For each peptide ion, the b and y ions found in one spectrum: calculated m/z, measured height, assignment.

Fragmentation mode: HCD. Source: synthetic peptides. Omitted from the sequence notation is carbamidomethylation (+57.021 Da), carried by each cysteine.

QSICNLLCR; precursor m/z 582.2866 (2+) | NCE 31
  175.119 91% <y(1)>
  216.098 35% <b(2)>
  329.182 15% <b(3)>
  335.150 43% <y(2)>
  338.184 10% <y(5)++>
  418.199 13% <y(6)++>
  448.234 57% <y(3)>
  561.318 25% <y(4)>
  675.361 53% <y(5)>
  835.391 100% <y(6)>
  948.475 58% <y(7)>
  1035.507 27% <y(8)>

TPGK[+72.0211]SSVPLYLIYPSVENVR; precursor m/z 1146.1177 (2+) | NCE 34
  175.119 5% <y(1)>
  199.108 3% <b(2)>
  256.129 3% <b(3)>
  388.230 5% <y(3)>
  456.245 15% <b(4)>
  517.273 4% <y(4)>
  543.277 7% <b(5)>
  630.309 4% <b(6)>
  729.378 5% <b(7)>
  800.426 29% <y(7)>
  963.489 23% <y(8)>
  1076.573 13% <y(9)>
  1189.658 13% <y(10)>
  1352.721 9% <y(11)>
  1465.805 3% <y(12)>
  1562.858 100% <y(13)>
  1661.926 7% <y(14)>
  1748.958 8% <y(15)>
  1835.990 11% <y(16)>

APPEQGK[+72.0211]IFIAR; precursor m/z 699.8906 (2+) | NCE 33
  169.097 18% <b(2)>
  175.119 8% <y(1)>
  246.156 4% <y(2)>
  266.150 2% <b(3)>
  359.240 3% <y(3)>
  395.193 2% <b(4)>
  502.798 1% <y(8)++>
  506.309 7% <y(4)>
  523.251 2% <b(5)>
  580.273 1% <b(6)>
  615.846 21% <y(10)++>
  619.393 7% <y(5)>
  664.372 81% <y(11)++>
  780.389 1% <b(7)>
  819.509 3% <y(6)>
  876.530 20% <y(7)>
  893.473 1% <b(8)>
  1004.589 19% <y(8)>
  1040.541 1% <b(9)>
  1133.631 12% <y(9)>
  1153.625 1% <b(10)>
  1230.684 100% <y(10)>
  1327.737 1% <y(11)>

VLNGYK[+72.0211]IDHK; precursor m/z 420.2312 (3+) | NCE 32
  147.113 100% <y(1)>
  213.160 68% <b(2)>
  284.172 45% <y(2)>
  384.224 7% <b(4)>
  399.199 17% <y(3)>
  438.235 1% <y(6)++>
  466.745 31% <y(7)++>
  512.283 32% <y(4)>
  523.767 32% <y(8)++>
  547.287 4% <b(5)>
  580.309 17% <y(9)++>
  712.399 38% <y(5)>
  875.462 7% <y(6)>
  932.484 18% <y(7)>
  1046.526 2% <y(8)>

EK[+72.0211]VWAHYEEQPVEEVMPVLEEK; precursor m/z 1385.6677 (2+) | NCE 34
  147.113 11% <y(1)>
  276.155 17% <y(2)>
  330.166 21% <b(2)>
  405.198 13% <y(3)>
  429.234 23% <b(3)>
  518.282 38% <y(4)>
  615.314 7% <b(4)>
  617.350 4% <y(5)>
  686.351 12% <b(5)>
  714.403 100% <y(6)>
  735.338 4% <b(11)++>
  823.410 28% <b(6)>
  845.444 29% <y(7)>
  913.915 3% <b(14)++>
  944.512 9% <y(8)>
  986.473 18% <b(7)>
  1073.555 7% <y(9)>
  1115.516 14% <b(8)>
  1202.597 5% <y(10)>
  1244.558 20% <b(9)>
  1312.615 2% <b(21)++>
  1372.617 45% <b(10)>
  1398.719 18% <y(12)>
  1568.738 6% <b(12)>
  1697.781 3% <b(13)>
  1826.823 8% <b(14)>
  1925.892 6% <b(15)>
  1947.926 5% <y(16)>

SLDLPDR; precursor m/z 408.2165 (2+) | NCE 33
  175.119 43% <y(1)>
  201.123 100% <b(2)>
  290.146 1% <y(2)>
  316.150 4% <b(3)>
  387.199 1% <y(3)>
  500.283 2% <y(4)>
  615.310 3% <y(5)>

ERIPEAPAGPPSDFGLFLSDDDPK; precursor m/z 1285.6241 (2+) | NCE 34
  147.113 15% <y(1)>
  244.166 100% <y(2)>
  286.151 6% <b(2)>
  359.193 4% <y(3)>
  399.235 4% <b(3)>
  474.219 6% <y(4)>
  496.288 1% <b(4)>
  589.246 3% <y(5)>
  625.330 12% <b(5)>
  676.278 8% <y(6)>
  696.367 10% <b(6)>
  761.370 2% <b(15)++>
  789.362 3% <y(7)>
  793.420 1% <b(7)>
  864.457 6% <b(8)>
  921.479 10% <b(9)>
  936.431 3% <y(8)>
  1018.532 2% <b(10)>
  1106.531 2% <b(21)++>
  1106.536 2% <y(10)>
  1253.605 3% <y(11)>
  1317.643 19% <b(13)>
  1521.733 2% <b(15)>
  1552.717 1% <y(14)>
  1634.817 4% <b(16)>
  1894.970 2% <b(18)>

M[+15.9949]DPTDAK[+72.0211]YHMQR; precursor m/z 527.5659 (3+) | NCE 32
  175.119 84% <y(1)>
  263.070 67% <b(2)>
  286.142 13% <y(4)++>
  303.178 21% <y(2)>
  367.674 3% <y(5)++>
  424.179 5% <b(7)++>
  434.218 44% <y(3)>
  467.732 2% <y(6)++>
  503.250 43% <y(7)++>
  560.764 46% <y(8)++>
  571.277 52% <y(4)>
  574.240 5% <b(9)++>
  576.197 3% <b(5)>
  611.288 66% <y(9)++>
  659.814 100% <y(10)++>
  717.328 4% <y(11)++>
  734.340 30% <y(5)>
  934.456 9% <y(6)>
  1005.493 7% <y(7)>
  1120.520 13% <y(8)>
  1221.568 8% <y(9)>